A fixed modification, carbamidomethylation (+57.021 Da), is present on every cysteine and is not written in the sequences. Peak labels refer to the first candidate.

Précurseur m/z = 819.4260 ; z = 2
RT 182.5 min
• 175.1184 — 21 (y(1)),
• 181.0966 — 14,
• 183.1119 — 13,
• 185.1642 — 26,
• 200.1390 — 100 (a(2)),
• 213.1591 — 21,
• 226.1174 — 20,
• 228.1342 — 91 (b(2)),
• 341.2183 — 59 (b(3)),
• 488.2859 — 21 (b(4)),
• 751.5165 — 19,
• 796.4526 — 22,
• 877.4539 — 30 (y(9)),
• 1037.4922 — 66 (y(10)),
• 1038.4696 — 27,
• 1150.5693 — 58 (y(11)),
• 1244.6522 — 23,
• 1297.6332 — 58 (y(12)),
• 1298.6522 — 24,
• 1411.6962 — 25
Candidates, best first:
1. NILFICGGAFAGLER - 90%
Modified residues: only the fixed ones | Chemical formula: C74H116N20O20S | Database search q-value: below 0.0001 | Species: Pseudomonas aeruginosa | Stretches of unproven order: N1-I2, G7-E14

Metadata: The sample analysed here came from Pseudomonas aeruginosa PAO1. The sample: material: cells; medium: M9 minimal medium; time: 16 h (mid-log phase). The digestion used trypsin. MS/MS acquired on Q Exactive.